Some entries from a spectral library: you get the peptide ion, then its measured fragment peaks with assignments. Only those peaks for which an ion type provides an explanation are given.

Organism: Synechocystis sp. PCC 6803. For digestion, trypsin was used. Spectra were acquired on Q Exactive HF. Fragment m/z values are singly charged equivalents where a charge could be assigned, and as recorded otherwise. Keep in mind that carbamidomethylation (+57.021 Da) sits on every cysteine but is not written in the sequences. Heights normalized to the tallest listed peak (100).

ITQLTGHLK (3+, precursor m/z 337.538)
1. 101.071		13 = imm Q
2. 110.072		15 = imm H
3. 129.102		16 = y1-H2O
4. 130.086		14 = y1-NH3
5. 147.113		28 = y1
6. 187.144		33 = a2
7. 195.088		9 = int(GH)
8. 197.128		23 = b2-H2O
9. 202.119		4 = int(TQ-CO)
10. 212.103		14 = int(TQ-H2O)
11. 215.139		14 = b2
12. 223.155		2 = int(HL-CO)
13. 230.113		71 = int(TQ)
14. 242.186		2 = y2-H2O
15. 251.150		5 = int(HL)
16. 260.197		20 = y2
17. 278.166		4 = y5 2+
18. 296.135		23 = int(TGH)
19. 308.171		9 = int(GHL)
20. 325.187		6 = b3-H2O
21. 326.171		2 = b3-NH3
22. 343.197		4 = b3
23. 389.732		9 = y7-H2O 2+
24. 397.255		12 = y3
25. 409.219		29 = int(LTGH)
26. 454.277		35 = y4
27. 537.314		7 = y5-H2O
28. 555.325		81 = y5
29. 650.398		10 = y6-H2O
30. 668.409		100 = y6
31. 779.439		22 = y7-NH3
Confidence: very strong, 99%

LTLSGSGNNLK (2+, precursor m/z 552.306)
1. 129.102		22 = y1-H2O
2. 130.086		5 = y1-NH3
3. 147.113		4 = y1
4. 173.128		17 = int(LS-CO)
5. 187.144		80 = a2
6. 197.128		39 = b2-H2O
7. 201.123		11 = int(LS)
8. 215.139		62 = b2
9. 260.197		4 = y2
10. 310.212		16 = b3-H2O
11. 545.303		10 = y5
12. 632.335		16 = y6
13. 689.357		62 = y7
14. 759.363		4 = y8-NH3
15. 776.389		100 = y8
16. 871.466		9 = y9-H2O
17. 889.473		76 = y9
Confidence: very strong, 99%